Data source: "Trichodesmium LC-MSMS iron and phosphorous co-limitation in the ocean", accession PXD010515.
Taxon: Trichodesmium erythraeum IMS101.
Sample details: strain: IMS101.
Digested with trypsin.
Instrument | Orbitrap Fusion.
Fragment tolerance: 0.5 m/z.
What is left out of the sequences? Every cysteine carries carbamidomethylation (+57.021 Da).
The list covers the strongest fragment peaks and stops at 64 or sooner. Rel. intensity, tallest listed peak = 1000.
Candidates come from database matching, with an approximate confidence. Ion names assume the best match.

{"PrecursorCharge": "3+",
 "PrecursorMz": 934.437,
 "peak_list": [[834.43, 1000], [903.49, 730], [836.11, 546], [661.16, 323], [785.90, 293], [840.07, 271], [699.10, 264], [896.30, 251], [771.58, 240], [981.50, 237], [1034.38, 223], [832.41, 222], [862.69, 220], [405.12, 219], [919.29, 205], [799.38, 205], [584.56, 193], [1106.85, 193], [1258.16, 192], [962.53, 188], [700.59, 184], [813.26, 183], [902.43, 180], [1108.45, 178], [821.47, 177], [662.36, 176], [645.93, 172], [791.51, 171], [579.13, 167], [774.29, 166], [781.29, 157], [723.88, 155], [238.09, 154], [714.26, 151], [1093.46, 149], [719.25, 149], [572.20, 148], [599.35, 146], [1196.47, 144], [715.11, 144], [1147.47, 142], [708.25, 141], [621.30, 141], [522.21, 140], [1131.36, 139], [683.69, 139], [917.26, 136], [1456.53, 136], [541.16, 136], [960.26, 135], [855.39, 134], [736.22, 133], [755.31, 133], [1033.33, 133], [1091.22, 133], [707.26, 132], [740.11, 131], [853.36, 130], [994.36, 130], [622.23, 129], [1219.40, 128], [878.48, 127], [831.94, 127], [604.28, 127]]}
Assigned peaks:
* 661.16 = y6
* 785.90 = y13-H2O^2
* 1034.38 = y9
* 919.29 = y8
* 813.26 = b8
* 1147.47 = y10
* 604.28 = y5
Peptide candidates:
1. ALGQDVTQEITGMYM[Oxidation]IDEEGQITSR, 0.50
2. ALGQDVTQEITGM[Oxidation]YMIDEEGQITSR, 0.40
The fragments leave the site open.
Taxon: Trichodesmium erythraeum; Measured neutral mass: 2800.289 Da